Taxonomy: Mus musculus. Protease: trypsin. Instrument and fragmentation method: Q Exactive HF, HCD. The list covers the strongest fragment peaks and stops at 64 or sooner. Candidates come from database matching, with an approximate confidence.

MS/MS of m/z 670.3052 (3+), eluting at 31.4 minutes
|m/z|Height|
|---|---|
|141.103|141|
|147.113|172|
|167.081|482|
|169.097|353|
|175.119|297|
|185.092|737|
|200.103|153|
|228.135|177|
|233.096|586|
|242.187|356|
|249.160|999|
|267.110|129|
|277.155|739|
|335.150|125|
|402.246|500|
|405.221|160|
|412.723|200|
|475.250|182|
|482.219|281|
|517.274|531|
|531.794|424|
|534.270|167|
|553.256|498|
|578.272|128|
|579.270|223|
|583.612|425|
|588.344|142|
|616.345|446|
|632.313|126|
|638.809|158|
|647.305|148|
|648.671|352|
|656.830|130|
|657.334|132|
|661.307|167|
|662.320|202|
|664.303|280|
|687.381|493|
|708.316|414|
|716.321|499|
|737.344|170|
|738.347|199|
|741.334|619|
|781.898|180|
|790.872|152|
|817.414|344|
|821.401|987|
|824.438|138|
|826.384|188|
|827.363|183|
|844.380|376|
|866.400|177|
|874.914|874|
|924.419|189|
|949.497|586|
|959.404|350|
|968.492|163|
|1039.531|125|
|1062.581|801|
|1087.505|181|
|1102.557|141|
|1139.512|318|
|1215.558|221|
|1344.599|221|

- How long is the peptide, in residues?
  It contains 16 residues.

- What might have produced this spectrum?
  EMPAVHEQKDQYAFC(+57.02)R - very strong

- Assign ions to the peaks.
  175.12: y1
233.10: a2
335.15: y2
482.22: y3
534.27: internal PAVHE
553.26: y4
583.61: y14+++
647.31: b11++
664.30: precursor-H2O+++
716.32: y5
741.33: y11++
790.87: y12++
826.38: y13++
844.38: y6
866.40: y14-NH3++
874.91: y14++
959.40: y7
1087.51: y8
1215.56: y9
1344.60: y10